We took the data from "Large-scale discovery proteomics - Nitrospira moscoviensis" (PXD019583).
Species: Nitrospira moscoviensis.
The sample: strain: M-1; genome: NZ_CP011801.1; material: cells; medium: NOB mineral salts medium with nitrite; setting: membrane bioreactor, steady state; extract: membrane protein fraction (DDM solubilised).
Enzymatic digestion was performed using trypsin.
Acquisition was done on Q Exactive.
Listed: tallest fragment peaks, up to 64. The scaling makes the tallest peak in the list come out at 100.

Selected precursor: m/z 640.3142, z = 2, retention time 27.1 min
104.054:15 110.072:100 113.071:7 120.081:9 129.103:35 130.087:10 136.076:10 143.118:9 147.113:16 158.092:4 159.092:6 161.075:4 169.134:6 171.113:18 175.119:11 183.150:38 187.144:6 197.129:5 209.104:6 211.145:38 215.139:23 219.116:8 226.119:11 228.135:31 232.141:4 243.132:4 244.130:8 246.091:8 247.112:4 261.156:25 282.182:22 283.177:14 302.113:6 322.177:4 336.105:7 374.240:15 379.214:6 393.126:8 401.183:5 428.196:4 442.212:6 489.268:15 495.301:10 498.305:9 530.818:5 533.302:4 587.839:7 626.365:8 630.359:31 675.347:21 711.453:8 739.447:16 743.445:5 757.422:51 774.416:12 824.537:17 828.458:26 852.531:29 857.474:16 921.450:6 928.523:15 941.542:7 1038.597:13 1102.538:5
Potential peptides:
1. LGGMM[+15.9949]VWDLNK, probability 98%
PTMs: oxidation on M5
Molecular formula: C56H90N14O16S2
Precursor error: +3.0 ppm
Precursor neutral mass: 1278.614 Da
Residues whose order the peaks leave open: L1-G2
Fragment assignments:
104.054,immonium M
129.103,y1-H2O+
130.087,y1-NH3+
143.118,a2+
147.113,y1+
159.092,immonium W
171.113,b2+
228.135,b3+
244.130,y2-NH3+
246.091,internal GGM
261.156,y2+
336.105,internal GMM[+15.9949]
374.240,y3+
393.126,internal GGMM[+15.9949]
401.183,internal VWD
442.212,b5-CH4SO+
489.268,y4+
675.347,y5+
774.416,y6+
921.450,y7+
1102.538,y10-CH4SO+
Looks chimeric with: RLLDAGLLHANLPTVTGR [z=3] - y1+ 175.119, y2+ 232.141, b4+ 498.305, y5+ 533.302, b6+ 626.365, y6+ 630.359, b7+ 739.447, y7+ 743.445, b8+ 852.531, y9+ 928.523